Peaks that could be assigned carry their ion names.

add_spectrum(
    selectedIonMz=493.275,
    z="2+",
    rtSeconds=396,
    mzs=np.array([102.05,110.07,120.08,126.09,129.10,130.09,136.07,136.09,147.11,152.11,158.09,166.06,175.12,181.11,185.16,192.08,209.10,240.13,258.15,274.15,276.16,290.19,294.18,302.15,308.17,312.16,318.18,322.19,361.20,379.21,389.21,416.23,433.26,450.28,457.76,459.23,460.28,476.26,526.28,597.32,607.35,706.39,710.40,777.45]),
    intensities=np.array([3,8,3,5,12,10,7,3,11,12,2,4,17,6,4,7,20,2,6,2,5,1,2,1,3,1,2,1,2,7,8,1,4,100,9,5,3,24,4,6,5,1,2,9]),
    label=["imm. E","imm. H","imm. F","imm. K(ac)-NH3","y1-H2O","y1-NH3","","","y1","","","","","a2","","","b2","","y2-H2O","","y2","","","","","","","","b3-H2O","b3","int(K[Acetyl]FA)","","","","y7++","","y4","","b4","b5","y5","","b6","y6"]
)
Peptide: AHK[Acetyl]FALEK
Posterior probability: 0.90
Modified residues: acetylation on K3; Chemical formula: C46H72N12O12; Theoretical neutral mass: 984.5393 Da; Matched intensity: 41%; Backbone bonds with an ion: 7 of 7; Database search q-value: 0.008; Source protein: Protein GrpE (grpE, Q7ABI1); Residues: 83-90; Precursor neutral mass: 984.535 Da; Order not fixed by the main ion series: none

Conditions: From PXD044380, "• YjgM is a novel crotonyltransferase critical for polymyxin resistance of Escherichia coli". Derived from Escherichia coli. Peptides were produced with trypsin as the protease. Data were collected with HCD fragmentation on Q Exactive.